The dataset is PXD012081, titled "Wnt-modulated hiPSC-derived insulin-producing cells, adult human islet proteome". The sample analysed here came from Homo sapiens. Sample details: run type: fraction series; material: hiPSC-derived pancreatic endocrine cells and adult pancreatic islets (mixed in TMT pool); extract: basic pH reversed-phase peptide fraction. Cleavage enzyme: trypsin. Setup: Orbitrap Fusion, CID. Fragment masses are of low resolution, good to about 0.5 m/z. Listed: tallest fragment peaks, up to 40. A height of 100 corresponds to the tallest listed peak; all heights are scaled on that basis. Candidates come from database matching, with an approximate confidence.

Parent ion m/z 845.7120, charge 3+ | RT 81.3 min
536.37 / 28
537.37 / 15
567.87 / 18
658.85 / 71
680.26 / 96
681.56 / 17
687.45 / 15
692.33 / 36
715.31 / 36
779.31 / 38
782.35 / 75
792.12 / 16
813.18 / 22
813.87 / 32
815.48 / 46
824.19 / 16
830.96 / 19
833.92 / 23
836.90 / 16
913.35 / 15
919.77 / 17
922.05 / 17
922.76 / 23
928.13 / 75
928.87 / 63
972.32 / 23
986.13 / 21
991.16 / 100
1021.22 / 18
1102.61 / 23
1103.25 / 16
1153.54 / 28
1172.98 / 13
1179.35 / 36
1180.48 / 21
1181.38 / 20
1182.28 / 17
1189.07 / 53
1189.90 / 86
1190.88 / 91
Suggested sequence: [+229.1629]-TYADYESVNEC[+57.0215]MEGVC[+57.0215]K[+229.1629] with a sodium ion in place of a proton (+21.982 Da); the site is not settled (confidence 0.40)
Measured neutral mass: 2534.114 Da
Peak labels:
536.37 / 28 <y2>
537.37 / 15 <unknown>
567.87 / 18 <unknown>
658.85 / 71 <unknown>
680.26 / 96 <b4>
681.56 / 17 <unknown>
687.45 / 15 <unknown>
692.33 / 36 <y4>
715.31 / 36 <unknown>
779.31 / 38 <unknown>
782.35 / 75 <y11^2+>
792.12 / 16 <b11^2+>
813.18 / 22 <unknown>
813.87 / 32 <unknown>
815.48 / 46 <unknown>
824.19 / 16 <unknown>
830.96 / 19 <unknown>
833.92 / 23 <unknown>
836.90 / 16 <unknown>
913.35 / 15 <b13-H2O^2+>
919.77 / 17 <unknown>
922.05 / 17 <unknown>
922.76 / 23 <b13^2+>
928.13 / 75 <y13^2+>
928.87 / 63 <unknown>
972.32 / 23 <b6>
986.13 / 21 <y14^2+>
991.16 / 100 <unknown>
1021.22 / 18 <y15^2+>
1102.61 / 23 <unknown>
1103.25 / 16 <y16^2+>
1153.54 / 28 <unknown>
1172.98 / 13 <unknown>
1179.35 / 36 <unknown>
1180.48 / 21 <unknown>
1181.38 / 20 <unknown>
1182.28 / 17 <unknown>
1189.07 / 53 <unknown>
1189.90 / 86 <unknown>
1190.88 / 91 <unknown>